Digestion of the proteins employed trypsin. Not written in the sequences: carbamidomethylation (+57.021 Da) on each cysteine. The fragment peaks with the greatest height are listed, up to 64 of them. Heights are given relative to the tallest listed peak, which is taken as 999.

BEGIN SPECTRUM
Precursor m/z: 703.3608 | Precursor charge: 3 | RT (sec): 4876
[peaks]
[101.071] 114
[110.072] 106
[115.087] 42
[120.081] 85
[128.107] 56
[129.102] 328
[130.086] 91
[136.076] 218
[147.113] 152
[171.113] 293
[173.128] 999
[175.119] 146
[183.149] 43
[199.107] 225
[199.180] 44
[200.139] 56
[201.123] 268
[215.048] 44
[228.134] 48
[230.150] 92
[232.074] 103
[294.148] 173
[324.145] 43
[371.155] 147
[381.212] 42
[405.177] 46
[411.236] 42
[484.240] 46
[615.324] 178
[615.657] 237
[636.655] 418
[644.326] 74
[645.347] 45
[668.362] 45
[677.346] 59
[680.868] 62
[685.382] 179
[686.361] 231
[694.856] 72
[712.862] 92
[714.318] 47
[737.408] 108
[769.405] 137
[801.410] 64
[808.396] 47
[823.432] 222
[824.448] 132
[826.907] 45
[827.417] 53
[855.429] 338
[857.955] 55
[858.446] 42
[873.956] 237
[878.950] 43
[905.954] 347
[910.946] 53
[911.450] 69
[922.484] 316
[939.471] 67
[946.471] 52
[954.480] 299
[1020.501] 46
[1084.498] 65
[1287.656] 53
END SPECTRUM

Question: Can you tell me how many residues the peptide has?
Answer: 20 amino acid residues.

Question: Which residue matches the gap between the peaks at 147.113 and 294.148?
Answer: The match is methionine (M) with oxidation: gap 147.035, residue mass 147.035.

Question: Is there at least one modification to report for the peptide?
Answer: Yes, list oxidation on M19.

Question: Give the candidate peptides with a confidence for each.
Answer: TVPTGDLALRPGTVSGYEM[Oxidation]K (very strong)

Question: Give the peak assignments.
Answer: 173.128 = a2; 636.655 = y18^3; 905.954 = y17^2; 855.429 = y16^2; 129.102 = y1-18; 922.484 = y18-64^2; 954.480 = y18^2; 201.123 = b2; 873.956 = y17-64^2; 823.432 = y16-64^2; 136.076 = Y immonium; 294.148 = y2; 147.113 = y1; 371.155 = int(PTGD); 769.405 = y14^2; 737.408 = y14-64^2; 230.150 = y2-64; 712.862 = y13^2; 130.086 = y1-17; 1084.498 = y10; 680.868 = y13-64^2; 677.346 = y12^2; 1020.501 = y10-64; 484.240 = int(PTGDL); 405.177 = y3-18; 645.347 = y12-64^2; 381.212 = b4-18